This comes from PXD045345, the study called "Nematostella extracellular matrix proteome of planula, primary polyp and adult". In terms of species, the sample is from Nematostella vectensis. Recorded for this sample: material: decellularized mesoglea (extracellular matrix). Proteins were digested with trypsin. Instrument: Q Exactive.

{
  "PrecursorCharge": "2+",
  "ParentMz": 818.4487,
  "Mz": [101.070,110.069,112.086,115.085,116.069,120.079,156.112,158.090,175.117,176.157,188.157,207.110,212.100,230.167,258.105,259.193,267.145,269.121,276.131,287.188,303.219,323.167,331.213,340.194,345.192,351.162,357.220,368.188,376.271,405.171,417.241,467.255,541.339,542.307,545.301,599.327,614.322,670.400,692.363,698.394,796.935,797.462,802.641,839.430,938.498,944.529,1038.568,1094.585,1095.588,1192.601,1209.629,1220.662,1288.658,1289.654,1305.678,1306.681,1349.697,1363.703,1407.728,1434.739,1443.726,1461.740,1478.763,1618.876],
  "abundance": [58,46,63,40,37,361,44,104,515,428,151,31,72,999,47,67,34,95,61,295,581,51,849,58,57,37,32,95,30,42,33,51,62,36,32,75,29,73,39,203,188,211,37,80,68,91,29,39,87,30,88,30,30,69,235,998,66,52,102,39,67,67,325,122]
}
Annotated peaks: tag ion = 230.167 | b1 = 331.213 | a1 = 303.219 | y1 = 175.117 | immonium F = 120.079 | y11 = 1305.678 | b6 = 797.462 | b5 = 698.394 | y1-NH3 = 158.090 | internal-PNGV = 368.188 | internal-PNG = 269.121 | b7 = 944.529 | y6 = 839.430 | b4 = 599.327 | a5 = 670.400 | y7 = 938.498 | immonium R-NH3 = 112.086 | immonium Q = 101.070 | internal-PNGVV = 467.255 | internal-FQE = 405.171 | y9 = 1094.585 | y5 = 692.363 | b3 = 542.307 | y3 = 417.241 | y4 = 545.301 | y11-NH3 = 1288.658 | internal-PNGVVF = 614.322
Best candidate: [TMT6plex]-TPNGVVFFQELR
Assignment confidence: 99%
Mods: a TMT 6/10/11-plex tag on the N-terminus
Theoretical neutral mass: 1634.8983 Da
Precursor error: -9.5 ppm
Share of listed intensity explained: 56%
Cleavages seen: 9 of 11
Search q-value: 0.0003
Protein match: Uncharacterized protein (NEMVEDRAFT_v1g199871, A7RNV2)
Location: 291-302
Taxon: Nematostella vectensis
Neutral mass: 1634.883 Da